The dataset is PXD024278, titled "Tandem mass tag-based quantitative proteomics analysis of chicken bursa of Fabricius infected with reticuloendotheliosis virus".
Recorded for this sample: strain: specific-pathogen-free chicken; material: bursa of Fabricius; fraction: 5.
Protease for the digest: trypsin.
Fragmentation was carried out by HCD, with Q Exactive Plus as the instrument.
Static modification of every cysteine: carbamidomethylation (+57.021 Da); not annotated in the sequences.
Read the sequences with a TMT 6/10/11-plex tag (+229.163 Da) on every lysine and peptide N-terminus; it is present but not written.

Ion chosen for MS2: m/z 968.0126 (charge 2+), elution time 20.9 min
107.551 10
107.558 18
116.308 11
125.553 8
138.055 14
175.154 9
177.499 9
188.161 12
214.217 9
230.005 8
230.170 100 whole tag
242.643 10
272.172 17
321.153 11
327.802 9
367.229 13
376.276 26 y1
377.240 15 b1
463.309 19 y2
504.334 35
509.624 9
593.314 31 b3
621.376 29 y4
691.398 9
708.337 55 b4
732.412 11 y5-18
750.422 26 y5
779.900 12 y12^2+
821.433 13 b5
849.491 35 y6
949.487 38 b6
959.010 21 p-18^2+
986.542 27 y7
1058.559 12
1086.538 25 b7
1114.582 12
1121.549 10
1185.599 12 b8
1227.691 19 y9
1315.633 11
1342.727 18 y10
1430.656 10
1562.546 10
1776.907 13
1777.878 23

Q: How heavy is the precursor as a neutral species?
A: That works out to 1934.011 Da: (m/z − 1.00728) × 2.

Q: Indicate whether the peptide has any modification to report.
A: No, none.

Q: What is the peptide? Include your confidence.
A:
#1 FTDDLQHVESASK (confidence 0.99)

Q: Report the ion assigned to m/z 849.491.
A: m/z: 849.491 | Ion: y6 | Description: the last 6 residues (VESASK), charge 1+

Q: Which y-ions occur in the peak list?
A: y1, y2, y4, y5, y6, y7, y9, y10 and y12.

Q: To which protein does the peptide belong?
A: Diaphanous related formin 2 (DIAPH2, A0A8V0Z4F8), residues 1058 to 1070 (other genes whose proteins hold it: 1).

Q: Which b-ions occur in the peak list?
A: b1, b3, b4, b5, b6, b7 and b8.